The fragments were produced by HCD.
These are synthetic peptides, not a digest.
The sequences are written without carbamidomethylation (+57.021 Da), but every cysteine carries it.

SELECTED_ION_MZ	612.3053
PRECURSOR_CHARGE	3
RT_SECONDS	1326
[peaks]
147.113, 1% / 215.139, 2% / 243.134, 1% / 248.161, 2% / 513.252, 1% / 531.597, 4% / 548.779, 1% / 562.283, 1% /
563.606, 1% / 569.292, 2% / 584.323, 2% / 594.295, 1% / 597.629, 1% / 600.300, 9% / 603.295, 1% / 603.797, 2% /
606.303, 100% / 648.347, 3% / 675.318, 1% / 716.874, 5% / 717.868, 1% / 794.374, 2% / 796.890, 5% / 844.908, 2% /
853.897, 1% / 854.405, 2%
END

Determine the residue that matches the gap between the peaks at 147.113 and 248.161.
Between the peaks lies a gap of 101.048, matching threonine (T), for which the residue mass is 101.048.

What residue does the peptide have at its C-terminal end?
The residue is lysine (K).

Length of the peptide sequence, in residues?
Number of residues: 14.

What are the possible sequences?
ELCHQWLRPETHTK, 99%

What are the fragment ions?
147.113 = y1 | 248.161 = y2 | 584.323 = y9^2+ | 648.347 = y10^2+ | 716.874 = y11^2+ | 796.890 = y12^2+ | 531.597 = y12^3+ | 569.292 = y13^3+ | 243.134 = b2 | 562.283 = b8^2+ | 675.318 = b10^2+ | 794.374 = b12^2+ | 844.908 = b13^2+ | 215.139 = a2 | 606.303 = precursor-H2O^3+